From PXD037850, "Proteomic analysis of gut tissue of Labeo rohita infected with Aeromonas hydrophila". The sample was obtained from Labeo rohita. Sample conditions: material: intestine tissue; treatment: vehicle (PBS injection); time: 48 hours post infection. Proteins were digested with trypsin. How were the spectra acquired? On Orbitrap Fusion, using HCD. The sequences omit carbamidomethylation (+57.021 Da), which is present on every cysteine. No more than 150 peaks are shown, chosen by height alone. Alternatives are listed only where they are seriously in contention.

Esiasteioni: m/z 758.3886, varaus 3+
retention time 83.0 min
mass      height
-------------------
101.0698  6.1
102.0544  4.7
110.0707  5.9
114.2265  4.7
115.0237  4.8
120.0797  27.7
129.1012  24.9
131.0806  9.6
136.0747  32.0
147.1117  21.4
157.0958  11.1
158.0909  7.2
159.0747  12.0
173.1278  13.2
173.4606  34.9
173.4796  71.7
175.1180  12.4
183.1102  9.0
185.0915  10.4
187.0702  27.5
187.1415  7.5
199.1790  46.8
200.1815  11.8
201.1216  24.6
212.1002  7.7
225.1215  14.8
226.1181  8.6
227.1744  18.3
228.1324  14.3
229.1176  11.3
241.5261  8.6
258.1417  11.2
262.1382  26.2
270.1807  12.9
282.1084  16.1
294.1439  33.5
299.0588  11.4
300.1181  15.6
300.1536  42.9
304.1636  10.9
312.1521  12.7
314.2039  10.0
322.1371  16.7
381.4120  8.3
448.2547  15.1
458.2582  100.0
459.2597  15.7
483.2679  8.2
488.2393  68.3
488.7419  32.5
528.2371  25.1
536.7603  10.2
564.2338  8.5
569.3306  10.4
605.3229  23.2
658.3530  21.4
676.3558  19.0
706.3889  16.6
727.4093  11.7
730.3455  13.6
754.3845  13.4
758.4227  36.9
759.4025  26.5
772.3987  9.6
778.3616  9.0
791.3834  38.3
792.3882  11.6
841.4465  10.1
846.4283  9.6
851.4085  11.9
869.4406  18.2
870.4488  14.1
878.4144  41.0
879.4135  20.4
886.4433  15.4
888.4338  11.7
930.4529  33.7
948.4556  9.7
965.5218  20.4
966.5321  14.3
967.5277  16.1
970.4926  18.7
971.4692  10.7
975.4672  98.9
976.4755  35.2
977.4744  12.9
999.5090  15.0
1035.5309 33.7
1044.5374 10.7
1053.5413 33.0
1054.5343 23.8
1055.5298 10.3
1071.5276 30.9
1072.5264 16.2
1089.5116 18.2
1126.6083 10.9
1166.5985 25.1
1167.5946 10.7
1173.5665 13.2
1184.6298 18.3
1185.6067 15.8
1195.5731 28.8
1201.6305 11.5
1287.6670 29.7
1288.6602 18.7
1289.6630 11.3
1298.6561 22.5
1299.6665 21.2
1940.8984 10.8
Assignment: DAILGVHYTTLNPSDAFPVDK
Est. probability: 0.99
Modified residues: none; Chemical formula: C103H157N25O33; Precursor error: +2.8 ppm; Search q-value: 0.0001; Neutral mass: 2272.144 Da
Interpreted peaks:
110.0707 → immonium H
120.0797 → immonium F
129.1012 → y1-18
136.0747 → immonium Y
147.1117 → y1
157.0958 → internal-GV
159.0747 → a2
185.0915 → internal-PS
187.0702 → b2
199.1790 → internal-IL-28
200.1815 → internal-IL-28 M+1
212.1002 → internal-NP
227.1744 → internal-IL
228.1324 → internal-LN
262.1382 → y2
270.1807 → internal-LGV
282.1084 → internal-PSD-18
300.1181 → internal-PSD
300.1536 → b3
312.1521 → internal-PVD
458.2582 → y4
459.2597 → y4 M+1
488.2393 → y9^2
488.7419 → y9^2 M+1
569.3306 → b6
605.3229 → y5
658.3530 → y6-18
676.3558 → y6
706.3889 → b7
791.3834 → y7
792.3882 → y7 M+1
841.4465 → a8
869.4406 → b8
870.4488 → b8 M+1
878.4144 → y8
879.4135 → y8 M+1
948.4556 → b18-17^2
970.4926 → b9
975.4672 → y9
976.4755 → y9 M+1
977.4744 → y9 M+2
1035.5309 → y19-17^2
1053.5413 → b10-18
1071.5276 → b10
1072.5264 → b10 M+1
1089.5116 → y10
1166.5985 → b11-18
1167.5946 → b11-18 M+1
1184.6298 → b11
1298.6561 → b12
1299.6665 → b12 M+1